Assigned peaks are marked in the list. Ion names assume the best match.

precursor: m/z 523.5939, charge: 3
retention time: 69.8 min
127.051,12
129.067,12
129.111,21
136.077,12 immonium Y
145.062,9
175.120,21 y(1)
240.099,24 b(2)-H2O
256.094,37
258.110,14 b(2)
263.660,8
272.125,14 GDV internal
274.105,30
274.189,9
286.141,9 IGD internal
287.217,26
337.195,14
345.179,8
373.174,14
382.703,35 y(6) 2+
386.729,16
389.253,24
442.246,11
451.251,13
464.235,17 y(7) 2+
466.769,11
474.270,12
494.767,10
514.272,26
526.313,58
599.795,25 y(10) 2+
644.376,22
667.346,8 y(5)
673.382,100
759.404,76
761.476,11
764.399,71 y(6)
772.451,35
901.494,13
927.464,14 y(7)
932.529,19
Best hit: EQIGDVYPAHFHR (prob. 99%)
Modified residues: none; Calculated mass: 1567.7532 Da; Precursor mass error: +4.3 ppm; Species: Rhizobium etli; Measured neutral mass: 1567.760 Da
Likely interfering peptide: GTDVQAWIR/2 at m/z 523.28, with b(3) 274.105, b(4) 373.174, y(5) 673.382, y(6) 772.451

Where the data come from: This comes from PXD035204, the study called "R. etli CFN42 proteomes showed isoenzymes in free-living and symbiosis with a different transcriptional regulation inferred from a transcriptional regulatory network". The sample was prepared from Rhizobium etli CFN 42. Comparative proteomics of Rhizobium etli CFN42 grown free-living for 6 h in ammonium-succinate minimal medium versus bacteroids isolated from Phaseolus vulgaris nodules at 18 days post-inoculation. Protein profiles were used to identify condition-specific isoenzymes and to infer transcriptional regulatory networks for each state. Conditions of this sample: strain: CFN42; material: bacteroids from root nodules; setting: symbiosis with Phaseolus vulgaris; time: 18 days post-inoculation. The peptides result from digestion with trypsin. How were the spectra acquired? On LTQ, using HCD.